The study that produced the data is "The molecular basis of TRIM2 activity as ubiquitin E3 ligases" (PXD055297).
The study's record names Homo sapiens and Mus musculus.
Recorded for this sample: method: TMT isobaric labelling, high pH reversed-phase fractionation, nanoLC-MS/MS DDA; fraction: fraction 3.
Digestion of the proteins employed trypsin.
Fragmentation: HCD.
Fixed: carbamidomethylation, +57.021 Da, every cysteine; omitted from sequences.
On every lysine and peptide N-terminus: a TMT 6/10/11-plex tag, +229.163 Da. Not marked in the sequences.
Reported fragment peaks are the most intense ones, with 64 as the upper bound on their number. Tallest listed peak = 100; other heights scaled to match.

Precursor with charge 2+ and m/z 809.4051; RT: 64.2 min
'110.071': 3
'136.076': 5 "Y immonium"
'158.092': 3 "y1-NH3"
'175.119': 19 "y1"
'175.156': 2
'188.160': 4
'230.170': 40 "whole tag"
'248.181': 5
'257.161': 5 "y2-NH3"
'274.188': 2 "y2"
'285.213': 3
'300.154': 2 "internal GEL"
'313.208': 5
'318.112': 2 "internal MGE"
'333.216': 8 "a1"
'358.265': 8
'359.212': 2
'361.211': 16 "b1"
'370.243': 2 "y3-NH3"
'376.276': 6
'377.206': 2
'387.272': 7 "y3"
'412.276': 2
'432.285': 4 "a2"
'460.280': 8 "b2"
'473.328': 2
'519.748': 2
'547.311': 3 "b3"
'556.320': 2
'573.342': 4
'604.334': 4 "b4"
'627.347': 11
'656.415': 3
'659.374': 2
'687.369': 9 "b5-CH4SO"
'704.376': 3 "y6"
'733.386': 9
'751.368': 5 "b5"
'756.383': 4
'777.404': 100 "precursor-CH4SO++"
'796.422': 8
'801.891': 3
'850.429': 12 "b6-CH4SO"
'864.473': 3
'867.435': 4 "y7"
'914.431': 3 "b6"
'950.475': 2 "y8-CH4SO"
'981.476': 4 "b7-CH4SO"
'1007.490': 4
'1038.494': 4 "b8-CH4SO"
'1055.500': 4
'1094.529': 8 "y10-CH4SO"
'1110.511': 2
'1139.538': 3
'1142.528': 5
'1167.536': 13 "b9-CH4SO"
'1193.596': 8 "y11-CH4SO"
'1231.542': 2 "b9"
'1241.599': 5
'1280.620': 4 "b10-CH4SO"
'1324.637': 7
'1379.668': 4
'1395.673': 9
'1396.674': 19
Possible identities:
- MVSGM[Oxidation]YMGELVR - moderate
- M[Oxidation]VSGMYMGELVR - very weak
The site of the modification is ambiguous.
Species: Mus musculus